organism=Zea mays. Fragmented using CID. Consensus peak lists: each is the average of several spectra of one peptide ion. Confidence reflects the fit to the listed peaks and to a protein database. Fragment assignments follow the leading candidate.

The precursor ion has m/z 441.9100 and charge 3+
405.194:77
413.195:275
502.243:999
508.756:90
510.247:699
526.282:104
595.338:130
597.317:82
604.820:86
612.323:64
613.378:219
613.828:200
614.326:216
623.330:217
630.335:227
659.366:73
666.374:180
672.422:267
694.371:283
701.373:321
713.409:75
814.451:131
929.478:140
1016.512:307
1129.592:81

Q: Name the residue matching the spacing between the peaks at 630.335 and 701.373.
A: The residue matching the gap of 71.038 is alanine (A), residue mass 71.037.

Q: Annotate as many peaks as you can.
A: 405.194 (y3 +EEK) | 502.243 (y4 +P) | 630.335 (y5 +K) | 701.373 (y6 +A) | 814.451 (y7 +I) | 929.478 (y8 +D) | 1016.512 (y9 +S) | 508.756 (y9^2) | 1129.592 (y10 +L) | 613.828 (y11^2 +P) | 510.247 (b5) | 623.330 (b6 +I) | 694.371 (b7 +A) | 612.323 (y5-H2O) | 604.820 (y11-H2O^2) | 595.338 (a6) | 666.374 (a7) | 413.195 (int. PLSD) | 526.282 (int. PLSDI) | 597.317 (int. PLSDIA) | 614.326 (y11^2 M+1)

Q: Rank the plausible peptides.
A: PPLSDIAKPEEK (confidence 0.99)

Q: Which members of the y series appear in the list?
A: y3, y4, y5, y6, y7, y8, y9, y10 and y11.

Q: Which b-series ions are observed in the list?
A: b5, b6 and b7.

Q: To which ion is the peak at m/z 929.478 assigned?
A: The ion observed at m/z 929.478 is y8. It represents the last 8 residues (DIAKPEEK), charge 1+.

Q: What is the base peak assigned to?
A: The peak at m/z 502.243 is y4: the last 4 residues (PEEK), charge 1+.